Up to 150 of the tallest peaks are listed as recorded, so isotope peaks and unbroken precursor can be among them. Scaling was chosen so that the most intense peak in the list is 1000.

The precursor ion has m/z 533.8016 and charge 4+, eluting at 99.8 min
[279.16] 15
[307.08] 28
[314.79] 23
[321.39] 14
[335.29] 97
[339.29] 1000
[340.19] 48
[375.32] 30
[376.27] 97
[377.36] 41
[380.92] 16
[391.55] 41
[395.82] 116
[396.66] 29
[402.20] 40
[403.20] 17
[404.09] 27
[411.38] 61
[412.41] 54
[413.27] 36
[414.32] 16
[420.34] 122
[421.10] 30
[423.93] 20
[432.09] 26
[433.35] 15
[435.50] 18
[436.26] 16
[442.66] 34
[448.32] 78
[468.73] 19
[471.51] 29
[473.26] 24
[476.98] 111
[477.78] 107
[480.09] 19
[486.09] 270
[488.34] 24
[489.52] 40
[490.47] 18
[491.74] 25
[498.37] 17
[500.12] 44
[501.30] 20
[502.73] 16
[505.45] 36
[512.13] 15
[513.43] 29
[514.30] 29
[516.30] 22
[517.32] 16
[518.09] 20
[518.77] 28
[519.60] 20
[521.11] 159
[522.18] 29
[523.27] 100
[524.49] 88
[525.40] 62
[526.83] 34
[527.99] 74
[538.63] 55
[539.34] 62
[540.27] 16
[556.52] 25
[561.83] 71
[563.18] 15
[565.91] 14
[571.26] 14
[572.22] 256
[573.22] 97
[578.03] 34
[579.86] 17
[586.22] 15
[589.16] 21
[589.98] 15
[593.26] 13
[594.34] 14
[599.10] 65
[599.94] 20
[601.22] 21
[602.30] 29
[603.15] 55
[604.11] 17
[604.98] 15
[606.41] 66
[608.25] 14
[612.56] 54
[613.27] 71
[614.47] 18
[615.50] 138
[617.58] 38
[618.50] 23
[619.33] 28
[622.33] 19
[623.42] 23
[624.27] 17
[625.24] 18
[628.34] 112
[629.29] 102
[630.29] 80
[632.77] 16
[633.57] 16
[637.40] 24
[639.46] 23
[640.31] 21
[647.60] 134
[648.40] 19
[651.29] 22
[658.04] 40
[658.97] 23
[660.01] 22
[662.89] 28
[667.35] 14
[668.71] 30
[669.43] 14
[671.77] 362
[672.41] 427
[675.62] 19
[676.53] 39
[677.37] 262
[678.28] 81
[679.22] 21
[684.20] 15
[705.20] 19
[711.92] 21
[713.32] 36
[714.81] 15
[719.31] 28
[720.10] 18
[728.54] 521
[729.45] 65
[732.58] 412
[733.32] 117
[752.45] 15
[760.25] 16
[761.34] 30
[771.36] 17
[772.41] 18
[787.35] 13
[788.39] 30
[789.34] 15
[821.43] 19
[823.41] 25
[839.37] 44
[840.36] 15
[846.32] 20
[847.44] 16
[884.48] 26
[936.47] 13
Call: (tmt)-GDP(ox)GPP(ox)GPPPVILPGM(ox)K(tmt)
Reliability: weak, 45%
Competing matches: (tmt)-GDP(ox)GPP(ox)GPPPVILP(ox)GMK(tmt) (very weak, 25%)
Too few site-determining ions to place the modification firmly.
Ions assigned for the leading candidate: 335.29 is b5 2+, 339.29 is y4 2+, 376.27 is y1, 395.82 is y5 2+, 402.20 is b2, 420.34 is b7 2+, 523.27 is y2, 572.22 is b4, 573.22 is b4 isotope, 615.50 is b11 2+, 647.60 is y10 2+, 671.77 is b12 2+, 677.37 is y4, 678.28 is y4 isotope, 728.54 is b13 2+, 732.58 is y12 2+, 839.37 is b7, 840.36 is b7 isotope

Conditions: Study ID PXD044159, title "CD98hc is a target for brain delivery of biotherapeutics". The sample derives from Homo sapiens. Cleaved with trypsin. Spectra were recorded on Orbitrap Fusion using CID fragmentation. Fragment masses are of low resolution, good to about 0.5 m/z.